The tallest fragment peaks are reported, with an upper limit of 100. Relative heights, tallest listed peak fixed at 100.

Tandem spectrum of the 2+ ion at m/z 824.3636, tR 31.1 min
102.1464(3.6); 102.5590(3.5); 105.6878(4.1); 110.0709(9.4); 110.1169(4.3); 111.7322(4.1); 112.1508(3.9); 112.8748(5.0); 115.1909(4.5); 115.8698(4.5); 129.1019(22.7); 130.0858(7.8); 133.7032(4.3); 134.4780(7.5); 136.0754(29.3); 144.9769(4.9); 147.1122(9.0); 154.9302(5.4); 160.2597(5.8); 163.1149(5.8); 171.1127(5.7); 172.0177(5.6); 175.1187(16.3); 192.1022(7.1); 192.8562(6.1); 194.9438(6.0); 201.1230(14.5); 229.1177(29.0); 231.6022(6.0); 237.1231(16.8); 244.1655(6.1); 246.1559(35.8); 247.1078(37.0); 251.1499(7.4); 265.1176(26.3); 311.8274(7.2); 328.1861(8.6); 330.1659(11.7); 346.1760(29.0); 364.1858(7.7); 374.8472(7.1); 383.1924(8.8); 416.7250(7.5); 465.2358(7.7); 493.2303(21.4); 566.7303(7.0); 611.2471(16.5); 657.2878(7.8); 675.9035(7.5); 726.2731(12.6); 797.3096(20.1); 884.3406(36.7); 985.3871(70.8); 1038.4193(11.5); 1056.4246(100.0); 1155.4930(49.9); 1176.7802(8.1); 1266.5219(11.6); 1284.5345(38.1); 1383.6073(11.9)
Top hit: YTVEVATSADM[Dioxidation]SDAR (good, 85%)
Monoisotopic mass: 1646.7094 Da
Error: +2.0 ppm
Cleavages seen: 11 of 14
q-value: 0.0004
Measured neutral mass: 1646.713 Da
Marked peaks: 136.0754 is immonium Y; 171.1127 is int VA; 175.1187 is y1; 201.1230 is int TV; 229.1177 is int VE; 237.1231 is a2; 246.1559 is y2; 247.1078 is b2-H2O; 265.1176 is b2; 328.1861 is int VEV; 330.1659 is int TVE; 346.1760 is b3-H2O; 364.1858 is b3; 465.2358 is a4; 493.2303 is b4; 611.2471 is y5; 726.2731 is y6; 797.3096 is y7; 884.3406 is y8; 985.3871 is y9; 1038.4193 is y10-H2O; 1056.4246 is y10; 1155.4930 is y11; 1266.5219 is y12-H2O; 1284.5345 is y12; 1383.6073 is y13

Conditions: The sample was obtained from Prevotella intermedia ATCC 25611 = DSM 20706. Protease: trypsin. Instrument: Orbitrap Fusion Lumos.